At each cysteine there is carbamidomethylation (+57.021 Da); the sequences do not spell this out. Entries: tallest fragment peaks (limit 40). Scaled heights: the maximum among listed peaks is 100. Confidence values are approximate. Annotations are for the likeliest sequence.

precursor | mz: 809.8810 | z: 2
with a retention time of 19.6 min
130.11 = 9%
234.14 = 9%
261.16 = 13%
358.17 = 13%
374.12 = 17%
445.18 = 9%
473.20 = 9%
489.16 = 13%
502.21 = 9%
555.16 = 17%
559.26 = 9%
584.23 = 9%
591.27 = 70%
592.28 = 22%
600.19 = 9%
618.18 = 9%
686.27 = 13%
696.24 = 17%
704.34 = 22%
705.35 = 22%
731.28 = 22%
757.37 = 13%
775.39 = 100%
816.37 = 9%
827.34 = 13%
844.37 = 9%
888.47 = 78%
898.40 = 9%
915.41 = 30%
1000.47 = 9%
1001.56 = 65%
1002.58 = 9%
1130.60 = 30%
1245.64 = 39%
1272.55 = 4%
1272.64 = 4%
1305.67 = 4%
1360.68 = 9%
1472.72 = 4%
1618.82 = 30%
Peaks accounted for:
ion	m/z
y(2)	261.16
y(5)	591.27
y(7)	775.39
y(8)	888.47
y(9)	1001.56
y(10)	1130.60
y(11)	1245.64
y(12)	1360.68
b(4)	374.12
b(5)	489.16
b(7)	731.28
b(8)	844.37
b(9)	915.41
y(3)-H2O	358.17
y(4)-NH3	473.20
b(6)-H2O	600.19
b(8)-NH3	827.34
a(8)	816.37
Putative IDs:
- GSNDDELIAITNDNK | confident, 99%
Modified residues: none | Formula: C65H107N19O29 | Explained intensity: 68% | Backbone bonds with an ion: 9 of 14 | Observed mass: 1617.747 Da

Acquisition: The sample: organism: Schwanniomyces etchellsii; strain: CECT 11406; material: yeast cells. For digestion, trypsin was used. The mass spectrometer used for acquisition was TripleTOF 6600+.